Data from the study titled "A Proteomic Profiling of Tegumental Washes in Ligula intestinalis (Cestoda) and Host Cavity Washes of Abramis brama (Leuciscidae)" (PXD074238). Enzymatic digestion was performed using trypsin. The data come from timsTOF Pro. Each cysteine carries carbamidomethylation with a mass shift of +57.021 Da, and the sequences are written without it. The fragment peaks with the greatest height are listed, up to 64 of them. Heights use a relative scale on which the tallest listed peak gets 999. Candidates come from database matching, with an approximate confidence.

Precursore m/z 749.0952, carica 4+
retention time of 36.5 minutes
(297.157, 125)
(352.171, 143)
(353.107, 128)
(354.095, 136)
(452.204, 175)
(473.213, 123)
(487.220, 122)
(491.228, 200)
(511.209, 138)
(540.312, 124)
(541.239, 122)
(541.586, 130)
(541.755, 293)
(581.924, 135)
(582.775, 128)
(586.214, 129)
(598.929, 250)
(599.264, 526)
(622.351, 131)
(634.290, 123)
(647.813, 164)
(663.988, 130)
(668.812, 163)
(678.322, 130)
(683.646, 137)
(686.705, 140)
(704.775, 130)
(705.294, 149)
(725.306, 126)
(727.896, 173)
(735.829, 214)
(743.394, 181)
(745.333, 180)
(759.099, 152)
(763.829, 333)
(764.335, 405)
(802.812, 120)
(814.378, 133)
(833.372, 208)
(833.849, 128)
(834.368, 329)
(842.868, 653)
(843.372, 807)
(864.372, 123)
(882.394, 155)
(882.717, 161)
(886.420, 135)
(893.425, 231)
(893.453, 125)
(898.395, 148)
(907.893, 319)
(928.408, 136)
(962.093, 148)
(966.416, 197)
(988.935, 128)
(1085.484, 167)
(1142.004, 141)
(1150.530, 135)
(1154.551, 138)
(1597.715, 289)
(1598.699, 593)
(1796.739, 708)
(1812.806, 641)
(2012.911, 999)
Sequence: unidentified